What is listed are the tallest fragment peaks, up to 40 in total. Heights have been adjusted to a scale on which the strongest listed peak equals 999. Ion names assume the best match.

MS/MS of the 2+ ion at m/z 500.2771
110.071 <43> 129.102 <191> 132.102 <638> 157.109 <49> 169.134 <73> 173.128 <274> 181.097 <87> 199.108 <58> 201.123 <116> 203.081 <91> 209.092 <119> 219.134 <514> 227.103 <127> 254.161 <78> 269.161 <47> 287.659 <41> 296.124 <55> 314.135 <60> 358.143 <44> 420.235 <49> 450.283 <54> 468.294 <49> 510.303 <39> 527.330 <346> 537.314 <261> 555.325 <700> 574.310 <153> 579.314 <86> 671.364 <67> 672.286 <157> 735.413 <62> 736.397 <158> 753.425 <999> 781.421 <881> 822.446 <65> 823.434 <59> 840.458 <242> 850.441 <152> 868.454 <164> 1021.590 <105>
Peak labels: {"y1+": 132.102, "y2+": 219.134, "b2+": 254.161, "b4+": 468.294, "b5+": 555.325, "b7+": 781.421, "b8+": 868.454, "y2-H2O+": 201.123, "b4-H2O+": 450.283, "b5-H2O+": 537.314, "b5-H2O++": 269.161, "b8-H2O+": 850.441, "a5+": 527.330, "a7+": 753.425, "a8+": 840.458, "PE-CO internal": 199.108, "PE-H2O internal": 209.092, "PE internal": 227.103, "SPE-H2O internal": 296.124, "SPE internal": 314.135}
Candidate: RPLTSPESL
Estimated confidence: 99%
Molecular formula: C43H74N12O15; Calculated monoisotopic mass: 998.5397 Da; Bonds covered: 5 of 8; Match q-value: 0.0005; Taxon: Homo sapiens

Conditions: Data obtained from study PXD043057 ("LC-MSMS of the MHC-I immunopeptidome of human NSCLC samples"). Taxonomy: Homo sapiens. Sample details: material: lung tumor tissue; clinical group: non-small cell lung carcinoma; extract: MHC class I immunoprecipitation (W6/32), eluted peptides. Keep in mind that nobody digested this sample with a protease before measuring it. The instrument was orbitrap.